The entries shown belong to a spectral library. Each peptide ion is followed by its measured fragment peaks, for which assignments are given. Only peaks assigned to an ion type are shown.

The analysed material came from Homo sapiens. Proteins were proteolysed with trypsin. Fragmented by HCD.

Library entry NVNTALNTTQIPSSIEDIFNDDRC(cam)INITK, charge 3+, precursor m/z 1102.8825
- 2137.028 : 446 y18
- 1752.812 : 110 y14
- 1623.781 : 115 y13
- 1508.764 : 245 y12
- 1395.663 : 349 y11
- 1347.660 : 313 y23^2
- 1339.135 : 181 y23-NH3^2
- 1290.644 : 194 y22^2
- 1248.587 : 143 y10
- 1240.116 : 233 y21^2
- 1181.062 : 106 y20-NH3^2
- 1125.554 : 317 y19^2
- 1069.016 : 999 y18^2
- 1060.503 : 115 y18-NH3^2
- 1019.530 : 339 y8
- 904.503 : 334 y7
- 828.414 : 133 b8
- 710.352 : 111 b7-NH3
- 613.332 : 348 b6
- 596.307 : 316 b6-NH3
- 595.319 : 130 b6-H2O
- 500.245 : 380 b5
- 483.226 : 265 b5-NH3
- 482.235 : 637 b5-H2O
- 475.289 : 294 y4
- 445.201 : 242 NTTQ internal
- 429.208 : 409 b4
- 411.198 : 408 b4-H2O
- 400.219 : 240 NTAL internal
- 361.244 : 186 y3
- 331.161 : 144 TTQ internal
- 328.161 : 325 b3
- 313.151 : 117 TTQ-H2O internal
- 287.135 : 366 NTA internal
- 269.124 : 226 NTA-H2O internal
- 248.161 : 250 y2
- 230.114 : 196 TQ internal
- 228.134 : 158 LN internal
Est. probability: 0.99

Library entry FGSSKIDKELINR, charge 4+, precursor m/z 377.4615
- 644.373 : 94 y5
- 608.366 : 46 y10^2
- 564.842 : 43 y9^2
- 515.331 : 209 y4
- 500.795 : 54 y8^2
- 453.925 : 165 y12^3
- 444.247 : 58 y7^2
- 434.919 : 52 y11^3
- 423.228 : 40 b8-H2O^2
- 405.906 : 40 y10^3
- 402.246 : 209 y3
- 386.736 : 36 y6^2
- 341.220 : 78 LIN internal
- 289.162 : 141 y2
- 272.134 : 35 y2-NH3
- 216.134 : 37 SK internal
- 177.102 : 27 a2
- 175.119 : 129 y1
- 145.060 : 33 GS internal
- 120.081 : 999 F immonium
- 117.066 : 26 GS-CO internal
Est. probability: 0.99

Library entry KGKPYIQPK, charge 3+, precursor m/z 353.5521
- 799.460 : 69 b7-NH3+i
- 798.457 : 67 b7-NH3
- 745.430 : 735 y6
- 648.378 : 135 y5
- 574.337 : 20 b5
- 557.310 : 48 b5-NH3
- 502.268 : 117 PYIQ internal
- 485.312 : 267 y4
- 466.277 : 94 y8^2+i
- 465.778 : 87 y8^2
- 399.733 : 50 b7-NH3^2
- 374.213 : 62 PYI internal
- 373.220 : 95 y6^2
- 372.230 : 73 y3
- 355.199 : 232 y3-NH3
- 347.877 : 451 prec-NH3^3
- 344.215 : 23 b6^2
- 297.193 : 98 b3-NH3
- 261.126 : 90 PY internal
- 244.167 : 469 y2
- 233.131 : 75 PY-CO internal
- 227.141 : 19 y2-NH3
- 226.156 : 179 y2-H2O
- 226.120 : 45 QP internal
- 186.125 : 433 b2
- 169.098 : 97 b2-NH3
- 147.114 : 168 y1
- 136.077 : 119 Y immonium
- 130.087 : 81 y1-NH3
- 129.103 : 999 y1-H2O
Est. probability: 0.99